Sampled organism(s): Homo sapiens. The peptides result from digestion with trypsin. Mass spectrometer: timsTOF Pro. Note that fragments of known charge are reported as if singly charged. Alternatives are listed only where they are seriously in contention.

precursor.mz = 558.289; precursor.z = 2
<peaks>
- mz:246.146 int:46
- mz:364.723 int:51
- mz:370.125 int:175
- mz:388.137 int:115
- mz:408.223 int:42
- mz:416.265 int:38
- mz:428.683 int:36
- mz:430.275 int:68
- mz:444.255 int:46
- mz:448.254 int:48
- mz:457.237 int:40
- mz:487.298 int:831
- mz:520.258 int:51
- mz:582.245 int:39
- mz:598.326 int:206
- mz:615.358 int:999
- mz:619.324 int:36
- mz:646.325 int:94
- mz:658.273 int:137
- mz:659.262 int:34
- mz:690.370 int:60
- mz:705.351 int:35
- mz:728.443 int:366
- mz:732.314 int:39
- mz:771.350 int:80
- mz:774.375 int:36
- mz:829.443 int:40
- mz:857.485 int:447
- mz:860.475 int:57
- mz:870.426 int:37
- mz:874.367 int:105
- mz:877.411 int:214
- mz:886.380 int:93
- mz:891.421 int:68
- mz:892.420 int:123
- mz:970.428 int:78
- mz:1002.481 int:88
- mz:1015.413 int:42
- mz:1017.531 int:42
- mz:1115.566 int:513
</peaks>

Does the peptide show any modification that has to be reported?
No modification to report.

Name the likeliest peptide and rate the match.
EEELQGALAR 99%

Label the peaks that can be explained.
364.723 (y7++); 370.125 (b3-H2O); 388.137 (b3); 430.275 (y4); 487.298 (y5); 598.326 (y6-NH3); 615.358 (y6); 728.443 (y7); 857.485 (y8); 870.426 (b8); 1115.566 (p)

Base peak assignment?
It is y6 at m/z 615.358: the last 6 residues (QGALAR), charge 1+.

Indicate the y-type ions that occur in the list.
y4, y5, y6, y7 and y8.